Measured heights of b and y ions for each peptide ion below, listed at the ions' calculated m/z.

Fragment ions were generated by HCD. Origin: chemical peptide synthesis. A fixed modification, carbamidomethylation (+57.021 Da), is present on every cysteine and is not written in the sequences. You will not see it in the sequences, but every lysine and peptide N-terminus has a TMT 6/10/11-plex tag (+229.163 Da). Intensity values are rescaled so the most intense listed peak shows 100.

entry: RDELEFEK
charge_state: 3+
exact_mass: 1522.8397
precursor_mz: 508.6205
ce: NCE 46
Mz: [193.639, 251.153, 315.674, 372.216, 376.276, 386.271, 436.737, 501.298, 505.318, 510.272, 574.793, 630.341, 652.387, 743.425, 781.429, 872.468, 894.513, 1019.536, 1148.578]
i: [24, 100, 85, 12, 77, 13, 34, 19, 54, 5, 4, 17, 28, 7, 7, 15, 2, 2, 2]
label: ["b1++", "b2++", "b3++", "b4++", "y1", "b1", "b5++", "b2", "y2", "b6++", "b7++", "b3", "y3", "b4", "y4", "b5", "y5", "b6", "b7"]

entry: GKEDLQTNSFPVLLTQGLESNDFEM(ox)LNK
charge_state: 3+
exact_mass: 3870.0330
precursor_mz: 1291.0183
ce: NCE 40
Mz: [287.192, 376.276, 387.250, 444.763, 490.319, 501.305, 565.335, 603.403, 615.858, 644.450, 672.880, 716.396, 750.438, 773.492, 789.930, 838.456, 879.481, 887.991, 888.519, 944.533, 1001.603, 1026.549, 1129.662, 1141.576, 1230.709, 1255.619, 1342.651, 1344.752, 1431.784, 1471.694, 1578.853, 1641.799]
i: [1, 38, 4, 62, 36, 9, 30, 25, 16, 7, 68, 100, 8, 8, 68, 15, 12, 29, 73, 11, 15, 6, 25, 3, 9, 4, 4, 21, 20, 4, 22, 3]
label: ["b1", "y1", "b3++", "b4++", "y2", "b5++", "b6++", "y3", "b7++", "b2", "b8++", "b9++", "y4", "b3", "b10++", "b11++", "y5", "b12++", "b4", "b13++", "b5", "y6", "b6", "y7", "b7", "y8", "y9", "b8", "b9", "y10", "b10", "y12"]

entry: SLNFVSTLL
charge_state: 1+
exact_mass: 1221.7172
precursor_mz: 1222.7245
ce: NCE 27
Mz: [317.202, 430.286, 544.329, 691.398, 790.466, 877.498, 978.546, 1091.630]
i: [7, 14, 23, 49, 100, 41, 49, 76]
label: ["b1", "b2", "b3", "b4", "b5", "b6", "b7", "b8"]

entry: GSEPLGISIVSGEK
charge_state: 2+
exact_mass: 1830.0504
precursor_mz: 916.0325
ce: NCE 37
Mz: [287.192, 374.224, 376.276, 503.266, 505.318, 562.340, 600.319, 649.372, 664.903, 713.403, 748.440, 770.425, 861.524, 883.509, 948.556, 970.541, 1061.640, 1083.625, 1118.662, 1182.693, 1231.746, 1269.725, 1326.747, 1328.799, 1455.789, 1457.841, 1544.873]
i: [18, 33, 50, 100, 11, 31, 20, 55, 2, 25, 34, 45, 12, 24, 35, 25, 6, 12, 18, 11, 4, 3, 2, 22, 4, 1, 1]
label: ["b1", "b2", "y1", "b3", "y2", "y3", "b4", "y4", "y11++", "b5", "y5", "b6", "y6", "b7", "y7", "b8", "y8", "b9", "y9", "b10", "y10", "b11", "b12", "y11", "b13", "y12", "y13"]

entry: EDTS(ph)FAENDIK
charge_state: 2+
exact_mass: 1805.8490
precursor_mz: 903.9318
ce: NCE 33
Mz: [359.213, 376.276, 474.240, 489.360, 575.287, 604.387, 718.430, 847.472, 918.509, 1065.578, 1318.504, 1333.624]
i: [21, 59, 66, 100, 14, 11, 18, 13, 18, 13, 5, 6]
label: ["b1", "y1", "b2", "y2", "b3", "y3", "y4", "y5", "y6", "y7", "b9", "y9"]

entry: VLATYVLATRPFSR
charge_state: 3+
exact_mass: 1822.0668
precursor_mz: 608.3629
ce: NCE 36
Mz: [175.119, 262.151, 329.239, 382.214, 409.219, 442.323, 474.275, 506.272, 513.360, 523.809, 614.407, 655.864, 659.408, 691.383, 747.925, 763.421, 777.471, 824.985, 876.539, 947.542, 989.623]
i: [100, 8, 47, 5, 10, 27, 8, 65, 33, 10, 92, 13, 23, 30, 78, 10, 100, 25, 65, 7, 8]
label: ["y1", "y2", "b1", "y6++", "y3", "b2", "y8++", "y4", "b3", "y9++", "b4", "y11++", "b10++", "y12++", "y13++", "y6", "b5", "b13++", "b6", "y8", "b7"]

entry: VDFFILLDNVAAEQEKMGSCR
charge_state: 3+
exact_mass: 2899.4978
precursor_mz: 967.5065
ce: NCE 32
Mz: [175.119, 329.239, 335.150, 422.182, 444.266, 479.203, 484.254, 548.776, 591.334, 610.244, 612.805, 677.326, 712.845, 738.402, 748.363, 797.898, 851.486, 854.919, 912.432, 964.570, 967.501, 1025.517, 1077.655, 1082.059, 1096.544, 1146.138, 1155.593, 1192.682, 1211.658, 1224.603, 1229.127, 1240.169, 1286.641, 1306.724, 1353.645, 1363.700, 1405.793, 1424.682, 1476.830, 1495.719, 1547.867, 1594.788, 1676.910, 1708.831, 1823.858, 1936.942]
i: [5, 8, 1, 1, 23, 4, 6, 1, 8, 4, 6, 2, 4, 18, 4, 2, 26, 16, 3, 16, 100, 4, 5, 3, 3, 1, 3, 9, 1, 4, 5, 1, 3, 4, 3, 3, 2, 6, 1, 6, 1, 1, 1, 1, 2, 1]
label: ["y1", "b1", "y2", "y3", "b2", "y4", "y6++", "y7++", "b3", "y5", "y8++", "y9++", "y10++", "b4", "y11++", "y12++", "b5", "y13++", "y14++", "b6", "y6", "y16++", "b7", "y17++", "y7", "b16++", "y18++", "b8", "b17++", "y8", "y19++", "b18++", "y20++", "b9", "y9", "b20++", "b10", "y10", "b11", "y11", "b12", "y12", "b13", "y13", "y14", "y15"]

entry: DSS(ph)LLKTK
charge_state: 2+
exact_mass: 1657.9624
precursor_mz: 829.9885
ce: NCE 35
Mz: [345.197, 376.276, 432.229, 474.336, 477.323, 530.878, 591.830, 599.228, 657.894, 825.396, 834.581, 947.665, 1060.749, 1314.780]
i: [82, 100, 31, 12, 67, 39, 8, 6, 24, 11, 58, 28, 42, 12]
label: ["b1", "y1", "b2", "y4++", "y2", "y5++", "b6++", "b3", "y7++", "b5", "y3", "y4", "y5", "y7"]

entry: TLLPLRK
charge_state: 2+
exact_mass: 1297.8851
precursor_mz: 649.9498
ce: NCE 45
Mz: [331.218, 371.760, 376.276, 428.303, 444.302, 462.316, 532.377, 557.386, 645.461, 654.439, 742.514, 767.523, 855.598, 923.624, 968.682]
i: [78, 4, 65, 2, 100, 1, 4, 78, 1, 5, 23, 10, 9, 5, 12]
label: ["b1", "y4++", "y1", "y5++", "b2", "b6++", "y2", "b3", "y3", "b4", "y4", "b5", "y5", "b6", "y6"]

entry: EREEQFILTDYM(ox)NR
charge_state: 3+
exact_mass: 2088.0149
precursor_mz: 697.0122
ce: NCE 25
Mz: [175.119, 258.161, 322.682, 359.213, 387.203, 408.171, 451.232, 464.713, 524.767, 581.309, 599.261, 637.851, 688.375, 714.288, 745.888, 815.335, 827.420, 900.937, 901.458, 928.419, 957.959, 1041.503, 1048.526, 1161.610, 1188.572, 1274.694, 1316.630]
i: [4, 2, 4, 1, 14, 1, 8, 3, 14, 38, 39, 34, 12, 8, 100, 21, 5, 4, 8, 22, 5, 6, 4, 5, 4, 2, 4]
label: ["y1", "b2++", "b3++", "b1", "b4++", "y6++", "b5++", "y7++", "b6++", "b7++", "y4", "b8++", "b9++", "y5", "b10++", "y6", "b11++", "b12++", "b5", "y7", "b13++", "y8", "b6", "b7", "y9", "b8", "y10"]

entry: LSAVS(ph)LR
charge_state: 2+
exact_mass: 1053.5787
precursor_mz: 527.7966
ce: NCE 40
Mz: [175.119, 288.203, 343.254, 430.286, 501.323, 600.392]
i: [100, 32, 33, 25, 50, 20]
label: ["y1", "y2", "b1", "b2", "b3", "b4"]

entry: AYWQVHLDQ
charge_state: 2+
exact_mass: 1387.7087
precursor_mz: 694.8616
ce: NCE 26
Mz: [147.076, 262.103, 375.187, 464.271, 507.772, 512.246, 564.314, 611.315, 621.827, 650.350, 778.409, 877.477, 1014.536]
i: [7, 4, 7, 4, 100, 25, 39, 7, 89, 7, 36, 68, 11]
label: ["y1", "y2", "y3", "b2", "b6++", "y4", "b7++", "y5", "b8++", "b3", "b4", "b5", "b6"]

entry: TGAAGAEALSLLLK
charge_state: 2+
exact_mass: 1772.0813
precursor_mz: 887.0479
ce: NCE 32
Mz: [331.218, 376.276, 388.239, 459.276, 489.360, 530.314, 587.335, 602.444, 658.372, 715.528, 787.415, 802.560, 858.452, 915.644, 971.536, 986.681, 1058.568, 1115.724, 1171.652, 1186.761, 1243.782, 1284.736, 1314.819, 1385.857, 1397.820, 1442.878]
i: [34, 100, 16, 40, 68, 47, 23, 49, 31, 25, 49, 54, 47, 26, 50, 40, 32, 24, 30, 14, 43, 51, 29, 8, 33, 27]
label: ["b1", "y1", "b2", "b3", "y2", "b4", "b5", "y3", "b6", "y4", "b7", "y5", "b8", "y6", "b9", "y7", "b10", "y8", "b11", "y9", "y10", "b12", "y11", "y12", "b13", "y13"]

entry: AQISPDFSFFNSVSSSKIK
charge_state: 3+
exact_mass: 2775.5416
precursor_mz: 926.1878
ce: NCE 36
Mz: [301.207, 376.276, 423.812, 429.266, 467.328, 489.360, 510.845, 542.350, 554.361, 603.895, 629.382, 647.411, 704.432, 777.966, 841.462, 846.618, 851.501, 895.017, 933.650, 968.551, 988.530, 1020.682, 1074.591, 1075.562, 1107.714, 1118.107, 1144.602, 1174.649, 1201.144, 1206.782, 1222.631, 1293.814, 1369.699, 1407.857, 1483.742, 1554.926]
i: [43, 52, 5, 81, 10, 24, 14, 67, 33, 14, 100, 19, 19, 19, 71, 14, 14, 10, 19, 24, 24, 33, 38, 57, 81, 29, 14, 10, 10, 19, 33, 24, 10, 24, 5, 14]
label: ["b1", "y1", "y3++", "b2", "y4++", "y2", "y5++", "b3", "y6++", "y7++", "b4", "y8++", "y9++", "y10++", "b6", "y3", "y11++", "y12++", "y4", "y13++", "b7", "y5", "y15++", "b8", "y6", "y16++", "b17++", "y17++", "b18++", "y7", "b9", "y8", "b10", "y9", "b11", "y10"]